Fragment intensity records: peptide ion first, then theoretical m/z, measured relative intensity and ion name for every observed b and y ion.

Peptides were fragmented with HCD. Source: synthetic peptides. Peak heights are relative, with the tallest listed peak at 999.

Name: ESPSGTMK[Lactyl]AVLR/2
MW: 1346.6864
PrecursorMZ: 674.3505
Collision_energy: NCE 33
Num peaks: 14
175.1190 251 y1
217.0819 58 b2
288.2030 191 y2
387.2714 122 y3
395.2362 22 y6++
458.3085 322 y4
566.3132 905 y10++
609.8292 49 y11++
658.4246 370 y5
789.4651 478 y6
890.5128 234 y7
947.5342 767 y8
1034.5663 999 y9
1131.6190 383 y10

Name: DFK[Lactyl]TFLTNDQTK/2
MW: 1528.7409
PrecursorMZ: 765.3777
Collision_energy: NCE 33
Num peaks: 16
147.1128 167 y1
248.1605 107 y2
263.1026 96 b2
376.2191 145 y3
463.2187 640 b3
491.2460 156 y4
564.2664 91 b4
605.2889 258 y5
634.3301 46 y10++
692.3250 29 b11++
706.3366 645 y6
819.4207 581 y7
966.4891 700 y8
1067.5367 999 y9
1154.5364 18 b9
1267.6528 153 y10

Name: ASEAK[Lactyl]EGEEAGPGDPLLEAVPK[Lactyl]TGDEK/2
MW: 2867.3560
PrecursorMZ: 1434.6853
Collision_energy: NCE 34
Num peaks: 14
147.1128 27 y1
276.1554 39 y2
448.2038 32 y4
549.2515 167 y5
559.2722 49 b5
688.3148 38 b6
749.3676 45 y6
846.4203 999 y7
945.4888 97 y8
1003.4214 43 b9
1016.5259 40 y9
1145.5685 50 y10
1468.7893 90 y13
1794.9120 43 y17

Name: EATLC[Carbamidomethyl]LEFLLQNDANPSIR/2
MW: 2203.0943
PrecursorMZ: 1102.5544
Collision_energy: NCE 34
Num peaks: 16
175.1190 999 y1
201.0870 698 b2
288.2030 115 y2
302.1347 284 b3
472.2878 805 y4
586.3307 128 y5
657.3679 612 y6
886.4377 584 y8
1014.4963 717 y9
1077.5286 148 b9
1127.5803 958 y10
1240.6644 701 y11
1387.7328 766 y12
1516.7754 309 y13
1629.8595 170 y14
1789.8901 194 y15

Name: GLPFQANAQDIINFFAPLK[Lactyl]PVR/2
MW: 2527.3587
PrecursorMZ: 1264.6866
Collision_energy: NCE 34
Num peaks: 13
171.1128 100 b2
175.1190 999 y1
268.1656 144 b3
371.2401 434 y3
571.3562 143 y4
728.3726 126 b7
781.4930 662 y6
799.4097 147 b8
852.5302 395 y7
1146.6670 186 y9
1260.7100 598 y10
1373.7939 321 y11
1801.0007 253 y15

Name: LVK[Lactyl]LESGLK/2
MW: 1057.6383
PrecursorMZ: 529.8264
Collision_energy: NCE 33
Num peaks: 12
147.1128 155 y1
213.1598 126 b2
260.1969 22 y2
317.2183 53 y3
404.2504 217 y4
413.2758 126 b3
423.7502 157 y7++
473.2844 102 y8++
533.2930 216 y5
646.3770 485 y6
846.4931 999 y7
945.5615 188 y8